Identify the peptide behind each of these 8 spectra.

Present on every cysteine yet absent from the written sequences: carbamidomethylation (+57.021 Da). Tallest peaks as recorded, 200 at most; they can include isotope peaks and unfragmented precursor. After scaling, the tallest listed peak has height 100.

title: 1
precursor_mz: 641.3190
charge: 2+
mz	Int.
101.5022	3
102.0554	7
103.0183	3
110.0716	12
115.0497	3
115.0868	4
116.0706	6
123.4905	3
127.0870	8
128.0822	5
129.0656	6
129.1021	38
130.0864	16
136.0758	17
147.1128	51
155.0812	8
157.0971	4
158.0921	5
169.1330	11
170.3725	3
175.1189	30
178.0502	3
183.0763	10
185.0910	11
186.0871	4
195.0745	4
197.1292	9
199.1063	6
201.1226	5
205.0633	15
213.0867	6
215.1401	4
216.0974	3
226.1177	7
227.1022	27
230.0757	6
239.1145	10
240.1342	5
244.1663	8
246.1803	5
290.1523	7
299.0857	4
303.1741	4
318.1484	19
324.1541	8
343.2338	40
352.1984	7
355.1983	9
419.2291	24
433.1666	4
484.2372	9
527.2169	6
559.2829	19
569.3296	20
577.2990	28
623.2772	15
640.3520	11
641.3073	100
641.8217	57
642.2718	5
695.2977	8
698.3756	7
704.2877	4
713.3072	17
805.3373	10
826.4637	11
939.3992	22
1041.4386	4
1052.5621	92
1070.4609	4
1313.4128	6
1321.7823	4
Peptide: GGDPEKEPEPVK
Match probability: 0.99
Chemical formula: C55H88N14O21
Assignments:
y1: 147.1128
y2: 246.1803
y3: 343.2338
y5: 569.3296
y6: 698.3756
y7: 826.4637
y9: 1052.5621
b2: 115.0497
b3: 230.0757
b7: 713.3072
b9: 939.3992
y1-H2O: 129.1021
y1-NH3: 130.0864
b7-H2O: 695.2977
internal PEP: 324.1541
internal PEK: 355.1983
internal PEKE: 484.2372
imm(E): 102.0554

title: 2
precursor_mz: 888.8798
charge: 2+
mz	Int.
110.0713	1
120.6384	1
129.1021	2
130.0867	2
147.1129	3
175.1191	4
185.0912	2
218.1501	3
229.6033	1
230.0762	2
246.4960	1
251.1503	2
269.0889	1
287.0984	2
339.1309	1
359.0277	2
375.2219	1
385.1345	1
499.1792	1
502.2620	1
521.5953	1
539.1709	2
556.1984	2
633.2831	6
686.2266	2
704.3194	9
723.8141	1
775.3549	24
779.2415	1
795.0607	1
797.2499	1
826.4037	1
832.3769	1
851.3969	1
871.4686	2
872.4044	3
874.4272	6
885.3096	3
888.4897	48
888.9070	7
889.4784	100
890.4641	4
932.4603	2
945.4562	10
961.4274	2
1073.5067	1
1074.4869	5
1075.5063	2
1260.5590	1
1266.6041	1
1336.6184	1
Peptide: ETGDNGEEAVAAGNDEAK
Match probability: 0.99
Chemical formula: C69H109N21O34
Assignments:
y1: 147.1129
y2: 218.1501
y6: 633.2831
y7: 704.3194
y8: 775.3549
y9: 874.4272
y10: 945.4562
y11: 1074.4869
y13: 1260.5590
y1-H2O: 129.1021
y1-NH3: 130.0867
b4-H2O: 385.1345
b5-H2O: 499.1792
b6-H2O: 556.1984
b7-NH3: 686.2266
b9-H2O: 885.3096
internal DN: 230.0762
internal GDN: 287.0984

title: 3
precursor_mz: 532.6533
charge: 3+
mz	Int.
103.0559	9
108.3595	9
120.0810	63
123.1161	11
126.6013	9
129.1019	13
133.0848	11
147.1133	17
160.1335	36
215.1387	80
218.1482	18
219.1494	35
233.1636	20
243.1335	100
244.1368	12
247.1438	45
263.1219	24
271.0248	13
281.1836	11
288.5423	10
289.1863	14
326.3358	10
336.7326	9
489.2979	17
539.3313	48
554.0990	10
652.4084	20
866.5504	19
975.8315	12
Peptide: IEVFLQTLLHLAAK
Match probability: 0.99
Chemical formula: C76H126N18O19
Assignments:
y1: 147.1133
y2: 218.1482
y3: 289.1863
y5: 539.3313
y6: 652.4084
y8: 866.5504
b2: 243.1335
y1-H2O: 129.1019
y9-NH3^2: 489.2979
a2: 215.1387
internal VF-CO: 219.1494
internal VF: 247.1438
imm(F): 120.0810
b2 M+1: 244.1368

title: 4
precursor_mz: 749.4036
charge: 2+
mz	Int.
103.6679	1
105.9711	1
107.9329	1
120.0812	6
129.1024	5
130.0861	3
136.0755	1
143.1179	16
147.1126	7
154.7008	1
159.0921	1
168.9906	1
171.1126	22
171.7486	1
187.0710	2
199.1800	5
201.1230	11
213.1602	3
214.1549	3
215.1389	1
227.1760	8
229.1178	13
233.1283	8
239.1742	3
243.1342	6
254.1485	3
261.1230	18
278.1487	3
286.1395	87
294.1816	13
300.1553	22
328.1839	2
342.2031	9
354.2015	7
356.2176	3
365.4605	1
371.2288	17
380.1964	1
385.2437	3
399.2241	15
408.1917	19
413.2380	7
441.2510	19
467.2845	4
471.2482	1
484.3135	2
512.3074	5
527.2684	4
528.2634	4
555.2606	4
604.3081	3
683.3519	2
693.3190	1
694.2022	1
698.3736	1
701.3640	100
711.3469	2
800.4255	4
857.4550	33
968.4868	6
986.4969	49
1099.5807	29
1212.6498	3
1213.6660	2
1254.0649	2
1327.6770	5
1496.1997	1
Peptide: VADLLEGVPYFFK
Match probability: 0.99
Chemical formula: C74H108N14O19
Assignments:
y1: 147.1126
y2: 294.1816
y3: 441.2510
y4: 604.3081
y5: 701.3640
y6: 800.4255
y7: 857.4550
y8: 986.4969
y9: 1099.5807
b2: 171.1126
b3: 286.1395
b4: 399.2241
b5: 512.3074
b7: 698.3736
y1-H2O: 129.1024
y1-NH3: 130.0861
y8-H2O: 968.4868
a2: 143.1179
a4: 371.2288
a5: 484.3135
internal AD: 187.0710
internal LL-CO: 199.1800
internal DL-CO: 201.1230
internal LE-CO: 215.1389
internal LL: 227.1760
internal DL: 229.1178
internal PY-CO: 233.1283
internal LE: 243.1342
internal GVP: 254.1485
internal PY: 261.1230
internal ADL: 300.1553
internal DLL: 342.2031
internal LLE: 356.2176
internal PYF: 408.1917
internal ADLL: 413.2380
internal PYFF: 555.2606
imm(F): 120.0812
imm(Y): 136.0755

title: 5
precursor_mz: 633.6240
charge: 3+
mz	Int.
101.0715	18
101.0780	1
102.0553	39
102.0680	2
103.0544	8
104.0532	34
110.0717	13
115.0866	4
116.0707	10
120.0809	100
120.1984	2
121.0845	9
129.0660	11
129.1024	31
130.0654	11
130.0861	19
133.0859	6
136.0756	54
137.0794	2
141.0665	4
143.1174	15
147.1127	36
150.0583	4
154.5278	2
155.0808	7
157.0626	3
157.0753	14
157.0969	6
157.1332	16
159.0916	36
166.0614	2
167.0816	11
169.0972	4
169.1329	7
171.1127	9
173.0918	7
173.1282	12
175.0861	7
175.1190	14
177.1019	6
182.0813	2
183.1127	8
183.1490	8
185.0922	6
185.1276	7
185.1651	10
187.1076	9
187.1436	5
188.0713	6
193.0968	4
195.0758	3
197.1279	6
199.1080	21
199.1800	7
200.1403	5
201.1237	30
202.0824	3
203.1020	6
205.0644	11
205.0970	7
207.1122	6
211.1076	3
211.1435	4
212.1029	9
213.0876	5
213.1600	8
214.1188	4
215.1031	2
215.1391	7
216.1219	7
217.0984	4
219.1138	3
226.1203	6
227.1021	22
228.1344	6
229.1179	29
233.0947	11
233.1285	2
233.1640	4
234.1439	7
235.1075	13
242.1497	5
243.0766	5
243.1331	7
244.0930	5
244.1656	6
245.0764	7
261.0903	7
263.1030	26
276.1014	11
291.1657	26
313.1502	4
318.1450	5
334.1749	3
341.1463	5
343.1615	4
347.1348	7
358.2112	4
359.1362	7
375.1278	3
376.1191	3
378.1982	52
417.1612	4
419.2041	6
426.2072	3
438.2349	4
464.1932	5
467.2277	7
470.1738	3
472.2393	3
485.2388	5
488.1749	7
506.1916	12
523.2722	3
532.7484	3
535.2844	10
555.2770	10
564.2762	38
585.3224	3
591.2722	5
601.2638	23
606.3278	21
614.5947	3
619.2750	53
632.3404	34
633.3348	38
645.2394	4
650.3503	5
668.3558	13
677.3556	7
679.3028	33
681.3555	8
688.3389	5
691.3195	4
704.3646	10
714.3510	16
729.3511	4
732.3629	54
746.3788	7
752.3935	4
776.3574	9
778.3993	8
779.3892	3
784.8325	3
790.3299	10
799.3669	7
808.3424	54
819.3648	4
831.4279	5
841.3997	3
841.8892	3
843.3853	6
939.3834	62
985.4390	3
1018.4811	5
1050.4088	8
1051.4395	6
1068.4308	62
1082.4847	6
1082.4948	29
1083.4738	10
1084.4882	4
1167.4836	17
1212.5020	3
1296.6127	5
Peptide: M[+15.9949]GATELLVEMEDWSGSK
Match probability: 0.99
Chemical formula: C80H127N19O30S2
Assignments:
y1: 147.1127
y2: 234.1439
y3: 291.1657
y4: 378.1982
y5: 564.2762
y6: 679.3028
y7: 808.3424
y8: 939.3834
y9: 1068.4308
b2: 205.0644
b3: 276.1014
b5: 506.1916
b6: 619.2750
b7: 732.3629
b8: 831.4279
y1-H2O: 129.1024
y1-NH3: 130.0861
y7-H2O: 790.3299
y9-H2O: 1050.4088
y12-H2O^2: 688.3389
b2-CH4SO: 141.0665
b3-CH4SO: 212.1029
b4-CH4SO: 313.1502
b4-H2O: 359.1362
b5-H2O: 488.1749
b6-CH4SO: 555.2770
b6-H2O: 601.2638
b7-H2O: 714.3510
a7: 704.3646
internal GA-CO: 101.0715
internal GA: 129.0660
internal AT-H2O: 155.0808
internal AT: 173.0918
internal LV-CO: 185.1651
internal VE-CO: 201.1237
internal VE-H2O: 211.1076
internal LV: 213.1600
internal EL-CO: 215.1391
internal VE: 229.1179
internal EM-CO: 233.0947
internal EL: 243.1331
internal ED: 245.0764
internal EM: 261.0903
internal MED: 376.1191
imm(E): 102.0553
imm(M): 104.0532
imm(W): 159.0916

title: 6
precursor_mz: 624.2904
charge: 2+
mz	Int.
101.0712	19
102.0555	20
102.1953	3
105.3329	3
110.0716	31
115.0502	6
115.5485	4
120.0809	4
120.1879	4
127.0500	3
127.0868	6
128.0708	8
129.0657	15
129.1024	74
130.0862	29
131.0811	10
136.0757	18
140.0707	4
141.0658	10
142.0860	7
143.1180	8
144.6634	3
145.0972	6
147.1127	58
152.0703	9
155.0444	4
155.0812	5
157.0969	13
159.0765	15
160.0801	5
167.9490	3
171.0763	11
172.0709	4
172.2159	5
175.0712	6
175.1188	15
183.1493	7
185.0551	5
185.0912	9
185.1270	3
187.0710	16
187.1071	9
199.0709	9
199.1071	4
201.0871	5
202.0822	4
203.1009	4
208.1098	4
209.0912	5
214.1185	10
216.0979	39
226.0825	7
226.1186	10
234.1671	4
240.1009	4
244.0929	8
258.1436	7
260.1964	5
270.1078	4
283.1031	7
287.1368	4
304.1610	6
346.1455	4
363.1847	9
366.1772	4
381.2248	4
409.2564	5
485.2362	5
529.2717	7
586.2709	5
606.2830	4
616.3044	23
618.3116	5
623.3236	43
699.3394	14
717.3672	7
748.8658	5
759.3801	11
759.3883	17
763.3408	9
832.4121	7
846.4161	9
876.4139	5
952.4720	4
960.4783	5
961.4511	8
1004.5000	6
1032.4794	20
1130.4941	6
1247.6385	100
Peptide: ADGGALM[+15.9949]SPQER
Match probability: 0.99
Chemical formula: C49H82N16O20S
Assignments:
y1: 175.1188
y2: 304.1610
y4: 529.2717
y5: 616.3044
y6: 763.3408
b2: 187.0710
b3: 244.0929
b6: 485.2362
y2-NH3: 287.1368
y6-CH4SO: 699.3394
b3-H2O: 226.0825
b4-H2O: 283.1031
a2: 159.0765
a3: 216.0979
imm(Q): 101.0712
imm(E): 102.0555

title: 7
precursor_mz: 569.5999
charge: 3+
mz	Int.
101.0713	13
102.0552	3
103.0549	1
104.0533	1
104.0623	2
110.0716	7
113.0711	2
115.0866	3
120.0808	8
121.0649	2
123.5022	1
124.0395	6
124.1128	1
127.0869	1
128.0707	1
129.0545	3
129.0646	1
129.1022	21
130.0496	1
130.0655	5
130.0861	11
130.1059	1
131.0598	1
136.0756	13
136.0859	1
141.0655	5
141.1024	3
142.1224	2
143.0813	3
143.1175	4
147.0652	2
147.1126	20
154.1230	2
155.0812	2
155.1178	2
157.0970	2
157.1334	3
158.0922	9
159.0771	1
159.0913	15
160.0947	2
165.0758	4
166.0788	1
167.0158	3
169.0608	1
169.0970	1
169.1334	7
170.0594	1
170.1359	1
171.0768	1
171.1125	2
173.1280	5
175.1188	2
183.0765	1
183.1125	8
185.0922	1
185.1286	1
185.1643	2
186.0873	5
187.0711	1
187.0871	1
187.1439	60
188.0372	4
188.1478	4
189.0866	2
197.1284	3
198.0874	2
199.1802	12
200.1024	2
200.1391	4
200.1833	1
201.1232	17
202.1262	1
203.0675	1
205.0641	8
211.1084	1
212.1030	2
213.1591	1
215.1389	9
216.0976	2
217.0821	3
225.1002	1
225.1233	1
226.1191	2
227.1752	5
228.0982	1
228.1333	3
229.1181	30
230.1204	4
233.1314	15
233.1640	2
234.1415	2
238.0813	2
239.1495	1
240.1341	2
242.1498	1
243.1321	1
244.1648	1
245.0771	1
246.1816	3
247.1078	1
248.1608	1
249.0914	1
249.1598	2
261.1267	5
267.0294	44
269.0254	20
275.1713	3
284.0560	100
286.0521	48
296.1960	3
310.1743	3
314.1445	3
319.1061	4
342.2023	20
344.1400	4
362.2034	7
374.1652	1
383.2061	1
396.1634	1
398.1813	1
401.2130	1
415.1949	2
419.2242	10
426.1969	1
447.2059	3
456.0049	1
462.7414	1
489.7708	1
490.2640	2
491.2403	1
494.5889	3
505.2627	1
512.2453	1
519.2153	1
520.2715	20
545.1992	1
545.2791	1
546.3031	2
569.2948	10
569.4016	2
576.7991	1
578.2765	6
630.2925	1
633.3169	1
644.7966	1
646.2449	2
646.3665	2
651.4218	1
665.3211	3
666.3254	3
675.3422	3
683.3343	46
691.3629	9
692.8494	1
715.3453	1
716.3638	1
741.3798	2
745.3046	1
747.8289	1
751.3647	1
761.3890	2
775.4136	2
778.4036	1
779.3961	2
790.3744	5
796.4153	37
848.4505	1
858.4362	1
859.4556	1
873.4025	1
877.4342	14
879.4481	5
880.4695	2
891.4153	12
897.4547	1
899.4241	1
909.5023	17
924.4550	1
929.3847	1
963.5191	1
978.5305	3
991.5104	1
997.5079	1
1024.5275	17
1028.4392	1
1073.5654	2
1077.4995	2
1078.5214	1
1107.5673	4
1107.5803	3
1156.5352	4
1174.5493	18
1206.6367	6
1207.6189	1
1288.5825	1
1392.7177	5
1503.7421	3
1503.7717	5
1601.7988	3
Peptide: TLGM[+15.9949]NPWTDEHYVK
Match probability: 0.99
Chemical formula: C76H111N19O24S
Assignments:
y1: 147.1126
y2: 246.1816
y4: 546.3031
y5: 675.3422
y6: 790.3744
y7: 891.4153
y8: 1077.4995
y9: 1174.5493
y10: 1288.5825
y10^2: 644.7966
b2: 215.1389
b6: 630.2925
y1-H2O: 129.1022
y1-NH3: 130.0861
y7-H2O: 873.4025
y9-H2O: 1156.5352
b2-H2O: 197.1284
a2: 187.1439
a3: 244.1648
imm(E): 102.0552
imm(M): 104.0533
imm(H): 110.0716
imm(Y): 136.0756
imm(W): 159.0913
imm(W) M+1: 160.0947
a2 M+1: 188.1478

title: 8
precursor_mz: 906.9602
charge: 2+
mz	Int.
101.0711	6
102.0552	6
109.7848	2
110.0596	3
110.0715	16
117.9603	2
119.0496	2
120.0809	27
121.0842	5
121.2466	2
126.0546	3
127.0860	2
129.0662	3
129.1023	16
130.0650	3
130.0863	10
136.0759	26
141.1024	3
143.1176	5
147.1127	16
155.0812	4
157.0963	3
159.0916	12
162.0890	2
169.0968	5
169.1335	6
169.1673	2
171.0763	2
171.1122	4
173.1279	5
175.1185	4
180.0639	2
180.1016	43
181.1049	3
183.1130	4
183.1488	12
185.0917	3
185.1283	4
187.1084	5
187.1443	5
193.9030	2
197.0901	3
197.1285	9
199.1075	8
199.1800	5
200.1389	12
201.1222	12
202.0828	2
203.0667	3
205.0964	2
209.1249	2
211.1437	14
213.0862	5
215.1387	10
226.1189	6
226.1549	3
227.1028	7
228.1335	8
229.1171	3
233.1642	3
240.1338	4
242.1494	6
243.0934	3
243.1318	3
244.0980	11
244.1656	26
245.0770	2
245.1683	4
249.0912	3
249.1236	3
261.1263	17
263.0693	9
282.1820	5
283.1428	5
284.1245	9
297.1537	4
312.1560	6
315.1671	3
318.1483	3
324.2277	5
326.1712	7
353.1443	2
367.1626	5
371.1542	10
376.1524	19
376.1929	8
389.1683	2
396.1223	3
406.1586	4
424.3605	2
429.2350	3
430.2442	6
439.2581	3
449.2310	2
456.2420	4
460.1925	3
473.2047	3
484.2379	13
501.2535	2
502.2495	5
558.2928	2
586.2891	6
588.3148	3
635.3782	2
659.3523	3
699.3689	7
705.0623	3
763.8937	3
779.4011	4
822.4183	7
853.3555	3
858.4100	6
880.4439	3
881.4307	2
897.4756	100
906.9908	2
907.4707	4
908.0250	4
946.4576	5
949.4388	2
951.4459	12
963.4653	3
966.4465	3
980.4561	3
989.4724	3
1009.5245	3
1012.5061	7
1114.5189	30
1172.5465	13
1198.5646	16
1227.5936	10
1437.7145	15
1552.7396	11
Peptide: DSVSLIWDPPVIDGGSR
Match probability: 0.90
Chemical formula: C80H125N21O27
Assignments:
y1: 175.1185
y4: 376.1929
y9: 897.4756
y10: 1012.5061
b2: 203.0667
b4: 389.1683
b5: 502.2495
b13: 1437.7145
y5-H2O: 473.2047
y6-H2O: 586.2891
y9-NH3: 880.4439
b3-H2O: 284.1245
b4-H2O: 371.1542
b5-H2O: 484.2379
internal GGS: 202.0828
imm(W): 159.0916

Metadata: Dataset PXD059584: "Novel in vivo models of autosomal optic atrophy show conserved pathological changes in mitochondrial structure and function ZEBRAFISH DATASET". The material is from Danio rerio. Proteolysis: trypsin. Acquisition was done on Q Exactive. Note that fragments of known charge are reported as if singly charged.